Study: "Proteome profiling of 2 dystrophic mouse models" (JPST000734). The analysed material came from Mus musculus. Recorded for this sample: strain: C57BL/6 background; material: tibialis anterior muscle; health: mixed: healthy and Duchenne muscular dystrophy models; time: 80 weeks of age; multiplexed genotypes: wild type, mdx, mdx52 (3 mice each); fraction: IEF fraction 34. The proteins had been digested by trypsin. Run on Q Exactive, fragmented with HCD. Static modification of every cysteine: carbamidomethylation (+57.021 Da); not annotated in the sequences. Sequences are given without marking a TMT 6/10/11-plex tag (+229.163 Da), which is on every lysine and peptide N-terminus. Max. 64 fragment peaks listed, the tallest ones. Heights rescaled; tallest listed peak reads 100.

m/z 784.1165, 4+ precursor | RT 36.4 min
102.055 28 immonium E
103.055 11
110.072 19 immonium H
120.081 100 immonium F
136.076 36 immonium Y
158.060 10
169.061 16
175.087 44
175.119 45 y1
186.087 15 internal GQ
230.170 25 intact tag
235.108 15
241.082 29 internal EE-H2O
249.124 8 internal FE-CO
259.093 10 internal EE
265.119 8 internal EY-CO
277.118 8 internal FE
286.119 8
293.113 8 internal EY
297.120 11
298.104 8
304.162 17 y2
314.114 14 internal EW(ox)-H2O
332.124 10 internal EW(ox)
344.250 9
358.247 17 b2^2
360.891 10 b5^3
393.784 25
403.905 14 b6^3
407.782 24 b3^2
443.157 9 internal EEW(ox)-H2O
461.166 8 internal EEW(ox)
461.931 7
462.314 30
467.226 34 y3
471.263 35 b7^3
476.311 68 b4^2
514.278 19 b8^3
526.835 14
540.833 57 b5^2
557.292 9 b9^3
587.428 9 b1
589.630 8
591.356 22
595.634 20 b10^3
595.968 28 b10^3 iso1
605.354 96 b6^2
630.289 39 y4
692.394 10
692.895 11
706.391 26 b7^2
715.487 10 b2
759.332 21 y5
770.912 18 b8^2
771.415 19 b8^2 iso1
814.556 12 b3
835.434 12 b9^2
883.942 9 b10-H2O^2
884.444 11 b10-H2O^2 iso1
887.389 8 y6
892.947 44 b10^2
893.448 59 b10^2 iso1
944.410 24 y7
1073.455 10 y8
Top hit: KQVHEEW(ox)EEDFEEGQEYYER, 90%
Modifications: oxidation on W7 | Molecular formula: C133[13C]8H199N31[15N]2O48 | Monoisotopic mass: 3132.4354 Da | Mass error: +0.5 ppm | Intensity explained: 82% | Bonds covered: 18 of 19 | Precursor neutral mass: 3132.437 Da